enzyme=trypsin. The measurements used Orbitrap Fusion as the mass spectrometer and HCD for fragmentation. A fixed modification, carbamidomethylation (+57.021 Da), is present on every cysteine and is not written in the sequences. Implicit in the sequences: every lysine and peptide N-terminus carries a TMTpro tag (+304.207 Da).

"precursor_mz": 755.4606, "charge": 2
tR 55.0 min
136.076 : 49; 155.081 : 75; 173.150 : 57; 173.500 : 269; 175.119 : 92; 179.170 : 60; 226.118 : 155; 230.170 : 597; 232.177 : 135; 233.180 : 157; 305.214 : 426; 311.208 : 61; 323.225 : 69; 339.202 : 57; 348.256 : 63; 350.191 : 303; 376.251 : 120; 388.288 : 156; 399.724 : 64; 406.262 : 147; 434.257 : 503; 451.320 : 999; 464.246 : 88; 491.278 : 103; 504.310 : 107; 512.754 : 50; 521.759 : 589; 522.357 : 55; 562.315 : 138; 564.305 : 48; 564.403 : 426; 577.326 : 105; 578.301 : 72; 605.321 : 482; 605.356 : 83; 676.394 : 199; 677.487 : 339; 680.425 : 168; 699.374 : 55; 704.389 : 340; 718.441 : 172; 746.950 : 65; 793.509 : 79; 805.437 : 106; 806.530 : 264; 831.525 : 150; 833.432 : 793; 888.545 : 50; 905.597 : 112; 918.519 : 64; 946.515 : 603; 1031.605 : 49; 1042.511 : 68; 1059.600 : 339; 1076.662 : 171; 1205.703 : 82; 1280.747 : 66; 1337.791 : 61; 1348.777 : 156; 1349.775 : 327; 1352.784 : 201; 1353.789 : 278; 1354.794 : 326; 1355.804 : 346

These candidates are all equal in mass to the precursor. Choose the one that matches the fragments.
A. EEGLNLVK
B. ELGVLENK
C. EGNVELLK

Answer: C

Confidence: 99%
Peaks accounted for: {"305.214": "intact tag", "406.262": "a1", "434.257": "b1", "451.320": "y1", "491.278": "b2", "564.403": "y2", "577.326": "a3", "605.321": "b3", "676.394": "a4", "677.487": "y3", "704.389": "b4", "746.950": "precursor-NH3++", "805.437": "a5", "806.530": "y4", "833.432": "b5", "905.597": "y5", "918.519": "a6", "946.515": "b6", "1031.605": "a7", "1059.600": "b7", "1076.662": "y7"}